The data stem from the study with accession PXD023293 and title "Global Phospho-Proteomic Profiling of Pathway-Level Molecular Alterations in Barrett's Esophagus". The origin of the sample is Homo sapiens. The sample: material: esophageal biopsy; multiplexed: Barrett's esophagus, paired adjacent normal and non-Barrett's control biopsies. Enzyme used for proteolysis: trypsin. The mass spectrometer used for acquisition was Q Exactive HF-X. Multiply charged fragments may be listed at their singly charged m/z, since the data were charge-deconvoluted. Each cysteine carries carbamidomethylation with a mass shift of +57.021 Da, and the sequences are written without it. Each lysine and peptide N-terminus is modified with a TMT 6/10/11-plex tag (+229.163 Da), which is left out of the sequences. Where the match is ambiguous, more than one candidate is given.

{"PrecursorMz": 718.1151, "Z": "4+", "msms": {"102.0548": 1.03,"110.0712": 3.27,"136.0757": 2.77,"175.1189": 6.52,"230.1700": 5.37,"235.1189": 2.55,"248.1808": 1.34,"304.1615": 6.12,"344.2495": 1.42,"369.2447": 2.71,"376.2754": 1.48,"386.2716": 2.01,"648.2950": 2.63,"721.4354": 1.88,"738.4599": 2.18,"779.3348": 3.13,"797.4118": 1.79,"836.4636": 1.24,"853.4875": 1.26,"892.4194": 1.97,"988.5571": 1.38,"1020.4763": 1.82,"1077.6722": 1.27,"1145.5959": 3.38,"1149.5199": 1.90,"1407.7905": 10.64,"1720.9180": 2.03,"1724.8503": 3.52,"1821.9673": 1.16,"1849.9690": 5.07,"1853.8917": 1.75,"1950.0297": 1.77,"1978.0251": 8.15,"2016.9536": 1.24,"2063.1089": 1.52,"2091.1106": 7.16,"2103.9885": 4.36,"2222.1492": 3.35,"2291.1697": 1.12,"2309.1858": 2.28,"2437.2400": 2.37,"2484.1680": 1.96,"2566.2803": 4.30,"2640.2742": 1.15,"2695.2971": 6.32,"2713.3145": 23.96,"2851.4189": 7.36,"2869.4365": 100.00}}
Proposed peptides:
1. RPPWSYEMSKEQLMSQEER | very high
Mods: only the fixed ones
Monoisotopic mass: 2868.4304 Da
Precursor mass error: +0.3 ppm
Bond coverage: 15 of 18
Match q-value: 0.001
Precursor neutral mass: 2868.431 Da
Matched peaks: y1 (175.1189); y2 (304.1615); y5 (648.2950); y6 (779.3348); y7 (892.4194); y8 (1020.4763); y9 (1149.5199); y11^2+ (797.4118); y12 (1724.8503); y13 (1853.8917); y14 (2016.9536); y15 (2103.9885); y18 (2484.1680); b1 (386.2716); b5 (853.4875); b7 (1145.5959); b10 (1720.9180); b11 (1849.9690); b12 (1978.0251); b13 (2091.1106); b14 (2222.1492); b15 (2309.1858); b16 (2437.2400); b17 (2566.2803); b5-NH3 (836.4636); b15-H2O (2291.1697); a11 (1821.9673); a12 (1950.0297); a13 (2063.1089); prec (2869.4365); imm E (102.0548); imm Y (136.0757); tag ion (230.1700)